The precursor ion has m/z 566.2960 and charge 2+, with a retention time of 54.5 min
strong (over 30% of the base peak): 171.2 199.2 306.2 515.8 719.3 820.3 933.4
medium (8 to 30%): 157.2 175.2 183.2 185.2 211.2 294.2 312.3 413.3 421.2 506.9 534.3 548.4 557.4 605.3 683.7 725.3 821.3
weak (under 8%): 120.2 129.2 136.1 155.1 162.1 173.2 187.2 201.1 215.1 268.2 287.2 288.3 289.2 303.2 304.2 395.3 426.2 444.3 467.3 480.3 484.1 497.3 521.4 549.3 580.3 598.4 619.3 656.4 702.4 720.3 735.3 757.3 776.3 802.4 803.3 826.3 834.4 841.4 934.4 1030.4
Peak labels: [(175.2, "y1 +R"), (306.2, "y2 +M"), (421.2, "y3 +D"), (534.3, "y4 +L"), (605.3, "y5 +A"), (303.2, "y5²⁺"), (719.3, "y6 +N"), (820.3, "y7 +T"), (933.4, "y8 +L"), (467.3, "y8²⁺"), (1030.4, "y9 +P"), (515.8, "y9²⁺"), (199.2, "b2 +TP"), (312.3, "b3 +L"), (413.3, "b4 +T"), (598.4, "b6 +NA"), (826.3, "b8 +LD"), (157.2, "y1-H2O"), (702.4, "y6-NH3"), (802.4, "y7-H2O"), (506.9, "y9-H2O²⁺"), (294.2, "b3-H2O"), (395.3, "b4-H2O"), (580.3, "b6-H2O"), (171.2, "a2"), (557.4, "prec-H2O²⁺"), (720.3, "y6+i"), (821.3, "y7+i"), (934.4, "y8+i")]
Proposed sequence: TPLTNALDMR (99%)
Modifications: none | Elemental formula: C47H82N14O16S | Precursor mass error: +1.8 ppm | Backbone bonds with an ion: 9 of 9 | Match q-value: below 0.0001 | Source protein: Uncharacterized protein (SPN3US_0016, G5DEA9) | Residues: 181-190 | Stretches of unproven order: none

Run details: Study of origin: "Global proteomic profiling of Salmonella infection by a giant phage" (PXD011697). The biological material was derived from Salmonella phage SPN3US. Conditions of this sample: material: cells; medium: M9CA medium with glucose. The enzyme used for digestion was trypsin. Data acquired on Orbitrap Fusion Lumos. Expect fragment mass errors of up to 0.5 m/z.